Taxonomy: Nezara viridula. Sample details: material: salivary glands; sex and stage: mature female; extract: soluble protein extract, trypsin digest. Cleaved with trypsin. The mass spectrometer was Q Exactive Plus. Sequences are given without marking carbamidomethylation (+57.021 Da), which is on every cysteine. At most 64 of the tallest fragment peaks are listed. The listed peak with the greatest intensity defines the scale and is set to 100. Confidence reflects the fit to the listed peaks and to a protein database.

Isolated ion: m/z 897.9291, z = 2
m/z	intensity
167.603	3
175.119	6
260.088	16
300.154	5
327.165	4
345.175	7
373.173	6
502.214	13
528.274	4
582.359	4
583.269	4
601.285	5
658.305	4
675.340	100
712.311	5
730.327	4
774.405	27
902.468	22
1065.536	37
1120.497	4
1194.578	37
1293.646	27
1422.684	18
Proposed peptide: SDGLEVEYQVPTSSQR - very high
Molecular formula: C75H119N21O30
Theoretical neutral mass: 1793.8432 Da
Bonds covered: 9 of 15
Neutral mass: 1793.844 Da
Order not fixed by the main ion series: S1-G3, P11-Q15
Peak labels: 175.12 [y1] | 675.34 [y6] | 774.41 [y7] | 902.47 [y8] | 1065.54 [y9] | 1194.58 [y10] | 1293.65 [y11] | 1422.68 [y12] | 260.09 [b3] | 373.17 [b4] | 502.21 [b5] | 601.29 [b6] | 730.33 [b7] | 658.31 [y6-NH3] | 583.27 [b6-H2O] | 712.31 [b7-H2O] | 345.18 [a4] | 300.15 [internal GLE]